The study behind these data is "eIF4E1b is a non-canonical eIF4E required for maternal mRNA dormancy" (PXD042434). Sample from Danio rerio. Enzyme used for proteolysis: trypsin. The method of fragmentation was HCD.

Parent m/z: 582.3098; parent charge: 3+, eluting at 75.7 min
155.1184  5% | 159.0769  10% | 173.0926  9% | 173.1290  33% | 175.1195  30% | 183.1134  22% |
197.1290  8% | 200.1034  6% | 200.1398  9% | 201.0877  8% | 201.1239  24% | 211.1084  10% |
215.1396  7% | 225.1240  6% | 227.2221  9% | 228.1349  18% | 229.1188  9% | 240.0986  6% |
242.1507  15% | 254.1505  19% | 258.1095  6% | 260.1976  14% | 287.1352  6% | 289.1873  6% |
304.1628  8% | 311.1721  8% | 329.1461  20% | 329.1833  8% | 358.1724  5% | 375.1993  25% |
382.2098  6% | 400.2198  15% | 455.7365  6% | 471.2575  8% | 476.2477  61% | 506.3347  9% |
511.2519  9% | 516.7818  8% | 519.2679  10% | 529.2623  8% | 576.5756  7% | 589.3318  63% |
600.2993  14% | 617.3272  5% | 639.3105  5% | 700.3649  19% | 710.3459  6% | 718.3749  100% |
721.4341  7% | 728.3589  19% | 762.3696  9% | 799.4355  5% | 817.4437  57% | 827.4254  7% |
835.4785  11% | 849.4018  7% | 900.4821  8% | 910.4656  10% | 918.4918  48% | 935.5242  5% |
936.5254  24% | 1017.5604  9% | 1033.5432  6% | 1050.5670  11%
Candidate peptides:
* ASLQAEQVTVELTAER, very strong, 99%
Monoisotopic mass: 1743.9003 Da; Precursor error: +4.2 ppm; Share of listed intensity explained: 81%; Backbone bonds with an ion: 13 of 15; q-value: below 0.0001; From protein: Myosin-9a isoform X1 (myh9a, A0A8M2BD16); Species: Danio rerio; Neutral mass: 1743.908 Da; Residues whose order the peaks leave open: A1-S2, L3-Q4
What each peak is: b2 at 159.0769, internal TA at 173.0926, internal SL-CO at 173.1290, y1 at 175.1195, internal SL-H2O at 183.1134, internal LT-H2O at 197.1290, internal QA at 200.1034, internal QV-CO at 200.1398, internal AE at 201.0877, internal SL at 201.1239, internal VE-H2O at 211.1084, internal LT at 215.1396, internal QV at 228.1349, internal VE at 229.1188, internal EQ-H2O at 240.0986, internal LQ at 242.1507, b3-H2O at 254.1505, internal EQ at 258.1095, y2-NH3 at 287.1352, y2 at 304.1628, internal SLQ-H2O at 311.1721, internal QAE at 329.1461, internal SLQ at 329.1833, y3-NH3 at 358.1724, y3 at 375.1993, b4-H2O at 382.2098, b4 at 400.2198, b5 at 471.2575, y4 at 476.2477, y5 at 589.3318, b6 at 600.2993, y6-H2O at 700.3649, b7-H2O at 710.3459, y6 at 718.3749, b7 at 728.3589, y7-H2O at 799.4355, y7 at 817.4437, b8 at 827.4254, y8-H2O at 900.4821, b9-H2O at 910.4656, y8 at 918.4918, y9 at 1017.5604